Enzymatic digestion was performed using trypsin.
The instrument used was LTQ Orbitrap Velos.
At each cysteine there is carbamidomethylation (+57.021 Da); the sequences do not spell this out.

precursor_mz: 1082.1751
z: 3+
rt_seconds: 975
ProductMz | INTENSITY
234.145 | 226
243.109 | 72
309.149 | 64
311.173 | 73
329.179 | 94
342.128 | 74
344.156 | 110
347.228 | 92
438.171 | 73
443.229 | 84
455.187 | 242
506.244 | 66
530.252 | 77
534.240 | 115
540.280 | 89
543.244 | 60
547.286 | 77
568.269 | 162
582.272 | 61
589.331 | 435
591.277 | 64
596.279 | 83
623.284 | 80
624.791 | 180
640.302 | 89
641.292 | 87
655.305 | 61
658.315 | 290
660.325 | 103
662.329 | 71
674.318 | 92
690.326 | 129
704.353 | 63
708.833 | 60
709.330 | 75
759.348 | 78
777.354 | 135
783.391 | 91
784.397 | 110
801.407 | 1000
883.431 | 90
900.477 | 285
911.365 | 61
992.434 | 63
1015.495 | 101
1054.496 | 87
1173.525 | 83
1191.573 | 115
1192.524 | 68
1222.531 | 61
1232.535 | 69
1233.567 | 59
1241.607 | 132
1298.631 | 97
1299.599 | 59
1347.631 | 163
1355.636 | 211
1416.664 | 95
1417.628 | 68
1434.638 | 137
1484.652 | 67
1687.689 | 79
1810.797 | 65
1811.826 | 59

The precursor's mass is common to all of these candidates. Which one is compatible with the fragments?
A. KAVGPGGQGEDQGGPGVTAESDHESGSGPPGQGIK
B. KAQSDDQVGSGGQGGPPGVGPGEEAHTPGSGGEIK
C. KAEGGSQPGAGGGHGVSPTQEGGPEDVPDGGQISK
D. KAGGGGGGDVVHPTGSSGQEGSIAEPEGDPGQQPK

Choice C, KAEGGSQPGAGGGHGVSPTQEGGPEDVPDGGQISK. For the b and y ions, the match counts are 1 for A, 2 for B, 21 for C and 1 for D.

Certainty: confident
Peak annotations:
234.145 → y2
243.109 → internal GGQ
311.173 → b3-H2O
329.179 → b3
342.128 → internal PED
347.228 → y3
443.229 → b5
455.187 → internal PDGGQ
530.252 → b6
568.269 → internal PDGGQI
589.331 → y6
596.279 → b14++
624.791 → b15++
640.302 → b7-H2O
641.292 → b7-NH3
658.315 → b7
674.318 → b16++
704.353 → y7
708.833 → b17-H2O++
709.330 → b17-NH3++
783.391 → y8-H2O
784.397 → y8-NH3
801.407 → y8
883.431 → b10
900.477 → y9
1015.495 → y10
1054.496 → b13
1173.525 → b14-H2O
1191.573 → b14
1241.607 → y12
1298.631 → y13
1347.631 → b16
1355.636 → y14
1416.664 → b17-H2O
1417.628 → b17-NH3